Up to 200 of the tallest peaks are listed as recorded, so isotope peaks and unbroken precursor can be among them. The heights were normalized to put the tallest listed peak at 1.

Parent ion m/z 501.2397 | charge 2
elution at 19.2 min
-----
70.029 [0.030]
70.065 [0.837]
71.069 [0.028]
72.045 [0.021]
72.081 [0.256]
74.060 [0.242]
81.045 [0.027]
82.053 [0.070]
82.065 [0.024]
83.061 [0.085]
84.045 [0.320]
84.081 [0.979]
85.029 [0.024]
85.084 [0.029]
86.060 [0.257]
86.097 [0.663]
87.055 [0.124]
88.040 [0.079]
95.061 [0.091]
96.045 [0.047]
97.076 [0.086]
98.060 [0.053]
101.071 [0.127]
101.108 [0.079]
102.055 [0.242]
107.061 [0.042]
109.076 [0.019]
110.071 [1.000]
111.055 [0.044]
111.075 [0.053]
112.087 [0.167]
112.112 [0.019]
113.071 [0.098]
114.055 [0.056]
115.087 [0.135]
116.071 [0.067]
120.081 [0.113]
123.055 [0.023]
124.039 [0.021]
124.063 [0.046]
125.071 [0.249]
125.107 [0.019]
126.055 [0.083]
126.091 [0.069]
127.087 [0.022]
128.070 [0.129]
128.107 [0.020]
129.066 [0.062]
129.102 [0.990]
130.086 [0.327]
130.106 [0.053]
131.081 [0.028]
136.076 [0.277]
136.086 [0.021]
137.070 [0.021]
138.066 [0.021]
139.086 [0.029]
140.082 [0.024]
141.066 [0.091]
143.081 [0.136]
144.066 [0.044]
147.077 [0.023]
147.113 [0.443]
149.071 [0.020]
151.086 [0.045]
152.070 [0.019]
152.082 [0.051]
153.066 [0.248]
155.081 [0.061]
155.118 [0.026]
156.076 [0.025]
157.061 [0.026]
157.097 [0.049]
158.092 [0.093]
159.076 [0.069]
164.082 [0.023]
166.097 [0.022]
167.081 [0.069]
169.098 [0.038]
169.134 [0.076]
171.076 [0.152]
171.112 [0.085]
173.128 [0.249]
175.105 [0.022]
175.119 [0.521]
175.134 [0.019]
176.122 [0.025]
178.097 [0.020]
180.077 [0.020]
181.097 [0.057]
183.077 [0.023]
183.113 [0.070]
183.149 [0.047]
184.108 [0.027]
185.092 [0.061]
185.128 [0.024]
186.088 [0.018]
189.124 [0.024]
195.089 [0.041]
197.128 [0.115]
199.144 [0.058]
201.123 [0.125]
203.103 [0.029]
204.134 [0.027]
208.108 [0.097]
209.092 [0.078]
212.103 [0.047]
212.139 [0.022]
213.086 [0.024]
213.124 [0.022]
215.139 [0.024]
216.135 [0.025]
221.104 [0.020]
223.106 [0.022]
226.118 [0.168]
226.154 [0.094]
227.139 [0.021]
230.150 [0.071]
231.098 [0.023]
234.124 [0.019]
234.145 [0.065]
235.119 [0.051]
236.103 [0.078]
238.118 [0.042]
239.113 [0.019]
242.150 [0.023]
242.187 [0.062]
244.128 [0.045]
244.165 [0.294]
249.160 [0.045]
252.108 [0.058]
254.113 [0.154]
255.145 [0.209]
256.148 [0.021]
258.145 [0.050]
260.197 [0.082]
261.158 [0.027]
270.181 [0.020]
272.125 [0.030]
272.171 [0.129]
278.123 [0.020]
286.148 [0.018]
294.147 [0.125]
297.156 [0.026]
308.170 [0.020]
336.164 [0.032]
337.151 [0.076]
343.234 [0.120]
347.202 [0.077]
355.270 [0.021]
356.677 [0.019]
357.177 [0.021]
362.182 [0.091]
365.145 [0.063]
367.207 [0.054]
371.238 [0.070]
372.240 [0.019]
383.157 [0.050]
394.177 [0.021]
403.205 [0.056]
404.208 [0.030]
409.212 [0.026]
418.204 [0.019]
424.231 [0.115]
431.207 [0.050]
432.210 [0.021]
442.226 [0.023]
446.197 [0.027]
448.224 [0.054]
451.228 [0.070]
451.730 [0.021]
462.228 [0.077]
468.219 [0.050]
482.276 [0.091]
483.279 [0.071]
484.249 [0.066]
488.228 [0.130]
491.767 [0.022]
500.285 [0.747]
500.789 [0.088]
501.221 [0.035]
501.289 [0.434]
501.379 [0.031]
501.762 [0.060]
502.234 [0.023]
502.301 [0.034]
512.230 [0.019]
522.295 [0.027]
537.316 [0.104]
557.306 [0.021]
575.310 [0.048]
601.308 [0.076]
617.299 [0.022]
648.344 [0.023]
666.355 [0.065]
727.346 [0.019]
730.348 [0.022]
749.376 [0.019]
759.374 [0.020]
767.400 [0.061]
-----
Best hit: (+42.01)-AGTELGHM(+15.99)K
Confidence: 0.80
Measured neutral mass: 1000.465 Da
Fragment ions: 74.060 = immonium T | 84.045 = immonium E-H2O | 84.081 = immonium K-NH3 | 85.084 = immonium K-NH3 iso1 | 86.060 = a1 | 86.097 = immonium L/I | 101.108 = immonium K | 102.055 = immonium E | 110.071 = immonium H | 111.075 = immonium H iso1 | 114.055 = b1 | 129.102 = y1-H2O | 130.086 = y1-NH3 | 130.106 = y1-H2O iso1 | 143.081 = a2 | 147.113 = y1 | 153.066 = b2-H2O | 171.076 = b2 | 230.150 = y2-CH4SO | 236.103 = y4-NH3^2 | 244.128 = a3 | 254.113 = b3-H2O | 272.125 = b3 | 294.147 = y2 | 308.170 = int LGH | 356.677 = y6-H2O^2 | 367.207 = y3-CH4SO | 383.157 = b4-H2O | 424.231 = y4-CH4SO | 431.207 = y3 | 432.210 = y3 iso1 | 488.228 = y4 | 537.316 = y5-CH4SO | 601.308 = y5 | 666.355 = y6-CH4SO | 730.348 = y6 | 767.400 = y7-CH4SO

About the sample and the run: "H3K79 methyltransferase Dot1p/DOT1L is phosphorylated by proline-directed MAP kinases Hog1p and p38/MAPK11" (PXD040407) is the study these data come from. Taxon: Saccharomyces cerevisiae. Sample conditions: material: purified Dot1p protein (gel band). Protease for the digest: trypsin. Tandem mass spectra were obtained on Q Exactive HF.